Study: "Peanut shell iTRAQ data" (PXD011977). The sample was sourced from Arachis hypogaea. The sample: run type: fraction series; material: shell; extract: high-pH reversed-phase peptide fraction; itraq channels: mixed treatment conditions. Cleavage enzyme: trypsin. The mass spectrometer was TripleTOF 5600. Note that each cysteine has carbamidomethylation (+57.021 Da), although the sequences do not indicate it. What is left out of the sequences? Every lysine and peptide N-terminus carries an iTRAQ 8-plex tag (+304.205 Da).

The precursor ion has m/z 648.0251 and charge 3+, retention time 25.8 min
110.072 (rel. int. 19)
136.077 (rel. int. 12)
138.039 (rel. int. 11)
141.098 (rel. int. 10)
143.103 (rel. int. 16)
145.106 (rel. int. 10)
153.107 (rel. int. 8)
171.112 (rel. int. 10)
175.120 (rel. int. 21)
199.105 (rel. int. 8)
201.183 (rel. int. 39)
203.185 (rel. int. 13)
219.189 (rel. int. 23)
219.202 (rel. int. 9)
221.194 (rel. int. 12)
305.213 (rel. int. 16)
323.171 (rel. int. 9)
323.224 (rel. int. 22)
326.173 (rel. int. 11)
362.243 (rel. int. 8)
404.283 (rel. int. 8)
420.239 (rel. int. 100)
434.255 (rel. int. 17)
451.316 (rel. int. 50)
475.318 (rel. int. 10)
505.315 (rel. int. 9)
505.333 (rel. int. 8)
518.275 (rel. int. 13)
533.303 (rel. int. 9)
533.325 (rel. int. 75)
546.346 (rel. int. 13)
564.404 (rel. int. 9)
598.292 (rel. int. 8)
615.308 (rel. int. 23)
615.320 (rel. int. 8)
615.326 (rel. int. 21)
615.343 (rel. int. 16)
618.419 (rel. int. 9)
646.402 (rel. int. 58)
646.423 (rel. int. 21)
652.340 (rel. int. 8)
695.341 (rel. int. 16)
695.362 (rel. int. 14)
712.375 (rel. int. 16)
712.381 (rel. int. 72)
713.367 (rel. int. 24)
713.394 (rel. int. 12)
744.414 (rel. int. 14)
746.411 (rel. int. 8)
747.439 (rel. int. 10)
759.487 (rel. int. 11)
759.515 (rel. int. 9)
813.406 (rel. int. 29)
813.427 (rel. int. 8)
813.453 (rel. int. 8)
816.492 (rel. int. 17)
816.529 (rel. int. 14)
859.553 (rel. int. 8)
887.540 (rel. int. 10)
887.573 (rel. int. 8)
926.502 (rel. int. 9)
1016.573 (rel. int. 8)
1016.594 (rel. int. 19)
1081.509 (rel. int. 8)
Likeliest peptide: DIILGAEITPPSQQR (0.99)
Modified residues: only the fixed ones | Theoretical neutral mass: 1941.0838 Da | Bonds covered: 12 of 14 | Organism: Arachis hypogaea | Order not shown by the fragments: S12-Q14
Fragment annotation: 175.120 (y_1); 305.213 (intact tag); 420.239 (b_1); 505.333 (a_2); 518.275 (y_4); 533.325 (b_2); 598.292 (y_5-17); 615.320 (y_5); 618.419 (a_3); 646.402 (b_3); 695.341 (y_6-17); 712.375 (y_6); 759.487 (b_4); 813.427 (y_7); 816.529 (b_5); 859.553 (a_6); 887.540 (b_6); 926.502 (y_8); 1016.594 (b_7)